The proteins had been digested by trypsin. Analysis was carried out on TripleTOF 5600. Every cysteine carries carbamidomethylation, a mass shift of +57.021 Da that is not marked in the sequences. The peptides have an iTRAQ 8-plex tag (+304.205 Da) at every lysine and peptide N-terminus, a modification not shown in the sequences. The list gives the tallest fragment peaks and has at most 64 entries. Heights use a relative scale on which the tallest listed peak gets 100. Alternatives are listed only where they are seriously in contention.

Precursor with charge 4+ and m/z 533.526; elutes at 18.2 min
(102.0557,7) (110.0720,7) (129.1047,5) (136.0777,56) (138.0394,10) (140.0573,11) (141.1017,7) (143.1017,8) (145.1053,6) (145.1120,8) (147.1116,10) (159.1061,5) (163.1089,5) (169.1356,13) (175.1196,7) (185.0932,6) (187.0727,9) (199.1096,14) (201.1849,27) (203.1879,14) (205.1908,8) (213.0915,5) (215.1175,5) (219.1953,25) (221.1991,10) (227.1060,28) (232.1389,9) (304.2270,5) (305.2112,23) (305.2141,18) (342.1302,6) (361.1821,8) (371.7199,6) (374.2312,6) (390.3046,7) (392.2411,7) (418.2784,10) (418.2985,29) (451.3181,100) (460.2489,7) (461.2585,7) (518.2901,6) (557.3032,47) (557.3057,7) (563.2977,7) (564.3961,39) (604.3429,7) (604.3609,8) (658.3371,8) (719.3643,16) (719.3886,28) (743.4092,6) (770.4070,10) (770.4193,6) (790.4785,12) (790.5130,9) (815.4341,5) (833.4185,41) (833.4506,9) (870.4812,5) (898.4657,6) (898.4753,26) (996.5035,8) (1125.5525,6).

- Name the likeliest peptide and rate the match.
  1) LDADNYETDPELK, probability 99%

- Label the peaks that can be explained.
  451.32 is y1+, 136.08 is Imm-Y, 833.42 is b5+, 564.40 is y2+, 418.30 is b1+, 719.39 is b4+, 305.21 is intact tag, 790.51 is y4+, 996.50 is b6+, 604.36 is b3+, 390.30 is a1+, 102.06 is Imm-E, 1125.55 is b7+, 342.13 is internal-DPE, 815.43 is b5-H2O+

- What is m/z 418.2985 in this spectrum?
  At m/z 418.2985: b1+, corresponding to the first residue (L), charge 1+.

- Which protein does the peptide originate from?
  Acireductone dioxygenase (Ahy_B09g100162, A0A444XVW9), residues 466 to 478 (shared; other genes: 2).

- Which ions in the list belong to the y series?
  y1, y2 and y4.

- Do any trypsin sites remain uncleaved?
  Zero missed sites.